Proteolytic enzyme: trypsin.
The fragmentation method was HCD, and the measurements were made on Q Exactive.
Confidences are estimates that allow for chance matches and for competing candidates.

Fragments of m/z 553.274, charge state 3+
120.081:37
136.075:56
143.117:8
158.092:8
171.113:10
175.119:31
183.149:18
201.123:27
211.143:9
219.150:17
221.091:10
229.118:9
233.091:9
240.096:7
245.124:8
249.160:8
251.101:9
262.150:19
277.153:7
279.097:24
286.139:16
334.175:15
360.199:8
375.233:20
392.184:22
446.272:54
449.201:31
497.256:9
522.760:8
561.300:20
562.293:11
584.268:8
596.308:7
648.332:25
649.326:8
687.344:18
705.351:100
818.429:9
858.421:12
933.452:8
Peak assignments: 136.075: immonium Y, 143.117: GL-CO internal, 158.092: y1-NH3+, 171.113: GL internal, 175.119: y1+, 201.123: IS internal, 221.091: YG internal, 229.118: DI internal, 245.124: y2-NH3+, 249.160: IY-CO internal, 251.101: a2+, 262.150: y2+, 277.153: IY internal, 279.097: b2+, 286.139: GLD internal, 334.175: IYG internal, 375.233: y3+, 392.184: b3+, 446.272: y4+, 449.201: DIYG internal, 561.300: y5+, 648.332: y6+, 687.344: y7-H2O+, 705.351: y7+, 818.429: y8+, 933.452: y9+
Leading candidate: YDIYGLDIGSDAISR (prob. 0.99)
Modified residues: none; Chemical formula: C73H112N18O26; Intensity explained: 77%; Bonds covered: 11 of 14